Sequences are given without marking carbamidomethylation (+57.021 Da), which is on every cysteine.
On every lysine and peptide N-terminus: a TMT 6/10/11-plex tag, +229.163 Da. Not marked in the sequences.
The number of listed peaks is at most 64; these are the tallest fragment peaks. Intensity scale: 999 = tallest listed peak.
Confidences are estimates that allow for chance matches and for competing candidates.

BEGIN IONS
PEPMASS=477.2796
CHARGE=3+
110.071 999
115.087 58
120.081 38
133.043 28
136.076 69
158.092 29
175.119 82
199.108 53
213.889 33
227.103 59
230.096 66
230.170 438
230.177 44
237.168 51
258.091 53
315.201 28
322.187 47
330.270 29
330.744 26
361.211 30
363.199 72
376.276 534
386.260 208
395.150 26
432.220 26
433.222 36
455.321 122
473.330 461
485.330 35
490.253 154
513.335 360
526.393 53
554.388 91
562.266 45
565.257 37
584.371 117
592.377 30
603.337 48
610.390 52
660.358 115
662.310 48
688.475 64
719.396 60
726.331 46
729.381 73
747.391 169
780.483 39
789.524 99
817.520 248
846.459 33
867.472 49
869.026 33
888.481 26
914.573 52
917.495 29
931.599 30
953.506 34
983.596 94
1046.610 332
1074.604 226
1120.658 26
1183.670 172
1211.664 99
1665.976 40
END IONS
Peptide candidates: {"MEIGSVAHK": "high"}
Chemical formula: C57[13C]8H110N14[15N]2O17S; Error: +0.4 ppm; Bond coverage: 8 of 8; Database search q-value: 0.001; Protein match: Protein wntless homolog (WLS, Q5T9L3); Protein's organism: Homo sapiens
Peak labels:
110.071 imm H
230.170 intact tag
361.211 b(1)
376.276 y(1)
490.253 b(2)
513.335 y(2)
584.371 y(3)
603.337 b(3)
660.358 b(4)
719.396 a(5)
729.381 b(5)-H2O
747.391 b(5)
846.459 b(6)
917.495 b(7)

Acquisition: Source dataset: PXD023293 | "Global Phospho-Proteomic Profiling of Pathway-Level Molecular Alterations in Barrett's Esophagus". Species sampled: Homo sapiens. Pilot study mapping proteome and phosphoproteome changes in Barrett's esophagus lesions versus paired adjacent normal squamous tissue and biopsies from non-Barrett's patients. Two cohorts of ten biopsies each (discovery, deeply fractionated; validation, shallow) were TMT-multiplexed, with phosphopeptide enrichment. Sample details: material: esophageal biopsy; multiplexed: Barrett's esophagus, paired adjacent normal and non-Barrett's control biopsies. The protease used was trypsin. Analysis was carried out on Q Exactive HF-X. Charge deconvolution was applied to those fragments whose charge was readable.